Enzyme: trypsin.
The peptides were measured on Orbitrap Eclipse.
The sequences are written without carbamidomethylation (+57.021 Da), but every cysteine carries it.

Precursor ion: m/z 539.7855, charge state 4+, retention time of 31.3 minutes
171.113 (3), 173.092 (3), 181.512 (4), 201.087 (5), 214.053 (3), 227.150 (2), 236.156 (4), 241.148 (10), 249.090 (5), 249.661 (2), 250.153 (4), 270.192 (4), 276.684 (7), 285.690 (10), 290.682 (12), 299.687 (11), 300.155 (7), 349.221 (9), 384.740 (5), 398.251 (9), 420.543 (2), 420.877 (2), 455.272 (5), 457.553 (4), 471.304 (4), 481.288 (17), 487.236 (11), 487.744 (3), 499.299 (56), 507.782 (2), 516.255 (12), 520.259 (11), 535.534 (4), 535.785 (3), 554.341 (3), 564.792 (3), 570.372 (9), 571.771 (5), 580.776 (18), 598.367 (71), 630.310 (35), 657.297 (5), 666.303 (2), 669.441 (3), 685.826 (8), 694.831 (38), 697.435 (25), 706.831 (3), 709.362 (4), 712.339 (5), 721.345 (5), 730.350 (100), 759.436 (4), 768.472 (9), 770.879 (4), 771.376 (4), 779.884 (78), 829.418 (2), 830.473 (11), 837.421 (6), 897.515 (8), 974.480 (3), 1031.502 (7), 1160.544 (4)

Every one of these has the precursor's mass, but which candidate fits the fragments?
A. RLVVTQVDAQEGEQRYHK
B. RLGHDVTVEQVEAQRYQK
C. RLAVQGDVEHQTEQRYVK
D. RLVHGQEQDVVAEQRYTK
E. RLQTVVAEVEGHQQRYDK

Option E, RLQTVVAEVEGHQQRYDK. Matched b and y ion counts: 5 for A, 1 for B, 1 for C, 1 for D and 27 for E.

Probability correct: 99%
Annotation:
ion	m/z
internal VA	171.113
internal AE-CO	173.092
internal AE	201.087
b4-H2O^2	241.148
b4^2	250.153
b2	270.192
b5-H2O^2	290.682
b5^2	299.687
internal VAE	300.155
b6^2	349.221
b7^2	384.740
b3	398.251
y10^3	420.543
y10^3 M+1	420.877
a4	471.304
b4-H2O	481.288
y12^3	487.236
y7^2	487.744
b4	499.299
y8^2	516.255
y13^3	520.259
parent-NH3^4	535.534
parent-NH3^4 M+1	535.785
a5	570.372
y9-H2O^2	571.771
y9^2	580.776
b5	598.367
y10^2	630.310
a6	669.441
y11-H2O^2	685.826
y11^2	694.831
b6	697.435
y5	709.362
y12-H2O^2	721.345
y12^2	730.350
b7	768.472
y13-H2O^2	770.879
y13-NH3^2	771.376
y13^2	779.884
y14^2	829.418
y6	837.421
b8	897.515
y7	974.480
y8	1031.502
y9	1160.544